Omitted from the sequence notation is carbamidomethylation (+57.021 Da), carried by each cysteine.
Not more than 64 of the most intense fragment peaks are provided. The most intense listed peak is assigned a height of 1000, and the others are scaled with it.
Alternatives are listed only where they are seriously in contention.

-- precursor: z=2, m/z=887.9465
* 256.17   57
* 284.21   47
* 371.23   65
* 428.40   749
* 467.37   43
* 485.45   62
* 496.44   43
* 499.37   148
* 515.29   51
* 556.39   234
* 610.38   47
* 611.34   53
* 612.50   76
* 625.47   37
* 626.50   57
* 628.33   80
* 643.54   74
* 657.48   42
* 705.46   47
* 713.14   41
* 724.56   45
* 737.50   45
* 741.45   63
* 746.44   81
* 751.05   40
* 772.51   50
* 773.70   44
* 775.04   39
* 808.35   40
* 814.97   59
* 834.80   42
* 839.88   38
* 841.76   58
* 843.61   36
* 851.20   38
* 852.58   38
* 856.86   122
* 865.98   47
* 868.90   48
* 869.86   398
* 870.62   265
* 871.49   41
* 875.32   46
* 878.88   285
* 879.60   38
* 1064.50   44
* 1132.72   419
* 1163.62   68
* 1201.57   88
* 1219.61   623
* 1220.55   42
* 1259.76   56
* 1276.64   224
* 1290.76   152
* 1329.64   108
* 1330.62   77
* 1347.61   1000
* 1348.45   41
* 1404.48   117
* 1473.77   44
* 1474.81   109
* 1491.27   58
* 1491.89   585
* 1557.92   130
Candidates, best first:
1) LCPKEKFRACNSHK 0.99
Modifications: only the fixed ones; Monoisotopic mass: 1773.8767 Da; Mass error: +1.0 ppm; Share of listed intensity explained: 27%; Source protein: tRNA (guanine(27)-N(2))-dimethyltransferase (TRMT1L, Q7Z2T5); Taxon: Homo sapiens; Measured neutral mass: 1773.878 Da; Residues the ladder does not order: L1-K4, K6-C10, N11-S12, H13-K14
Marked peaks:
284.21	y(2)
485.45	y(4)
1276.64	y(10)
499.37	b(4)
628.33	b(5)
1290.76	b(10)
1491.89	b(12)
746.44	b(12)++
467.37	y(4)-H2O
1259.76	y(10)-NH3
256.17	b(2)-H2O
610.38	b(5)-H2O
611.34	b(5)-NH3
1473.77	b(12)-H2O
1474.81	b(12)-NH3
1404.48	b(11) or y(11)
878.88	precursor-H2O++

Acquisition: Origin (species): Homo sapiens. Experimental condition: strain: 293FT; material: cell lysate immunoprecipitate; extract: co-immunoprecipitation, in-gel tryptic digest. Low-resolution MS/MS; allow 0.5 m/z on fragment masses.